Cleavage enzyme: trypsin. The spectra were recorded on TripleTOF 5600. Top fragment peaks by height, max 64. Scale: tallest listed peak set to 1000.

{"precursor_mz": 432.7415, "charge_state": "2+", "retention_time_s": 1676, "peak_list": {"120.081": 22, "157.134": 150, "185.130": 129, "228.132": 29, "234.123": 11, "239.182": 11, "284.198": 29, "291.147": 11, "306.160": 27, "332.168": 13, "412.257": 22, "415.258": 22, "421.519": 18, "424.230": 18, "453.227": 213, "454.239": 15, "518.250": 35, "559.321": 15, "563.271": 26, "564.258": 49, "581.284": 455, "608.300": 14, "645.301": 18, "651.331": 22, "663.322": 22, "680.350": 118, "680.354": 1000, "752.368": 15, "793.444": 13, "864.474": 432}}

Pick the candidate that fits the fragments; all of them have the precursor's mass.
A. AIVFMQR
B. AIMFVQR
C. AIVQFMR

C fits best.

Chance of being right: 99%
Peak annotations:
120.081	Imm-F
157.134	a2+
185.130	b2+
228.132	int VQ
284.198	b3+
291.147	y4++
306.160	y2+
332.168	y5-NH3++
412.257	b4+
424.230	p-NH3++
453.227	y3+
559.321	b5+
563.271	y4-H2O+
564.258	y4-NH3+
581.284	y4+
663.322	y5-NH3+
680.354	y5+
793.444	y6+
864.474	p+